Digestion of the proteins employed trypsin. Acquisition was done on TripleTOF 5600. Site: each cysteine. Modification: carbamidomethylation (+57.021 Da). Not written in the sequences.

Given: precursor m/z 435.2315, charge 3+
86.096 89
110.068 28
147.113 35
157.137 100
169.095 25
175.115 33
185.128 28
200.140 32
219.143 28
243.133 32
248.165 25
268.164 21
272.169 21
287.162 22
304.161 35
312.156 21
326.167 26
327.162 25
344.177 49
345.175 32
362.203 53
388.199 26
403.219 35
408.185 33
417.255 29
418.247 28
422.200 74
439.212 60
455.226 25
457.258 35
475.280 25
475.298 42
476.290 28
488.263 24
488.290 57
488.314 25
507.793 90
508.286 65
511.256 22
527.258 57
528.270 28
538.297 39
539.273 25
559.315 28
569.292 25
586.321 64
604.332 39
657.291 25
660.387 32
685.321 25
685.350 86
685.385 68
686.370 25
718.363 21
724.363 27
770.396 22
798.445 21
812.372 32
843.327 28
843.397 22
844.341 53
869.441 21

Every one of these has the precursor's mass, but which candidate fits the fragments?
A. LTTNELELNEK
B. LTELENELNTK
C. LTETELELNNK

Option B.

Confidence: 0.99
Annotated peaks:
y1 +K 147.113
y2 +T 248.165
y3 +N 362.203
y4 +L 475.280
y5 +E 604.332
y6 +N 718.363
b3 +LTE 344.177
b4 +L 457.258
y3-NH3 345.175
y5-H2O 586.321
b3-H2O 326.167
b7-NH3 812.372
imm L/I 86.096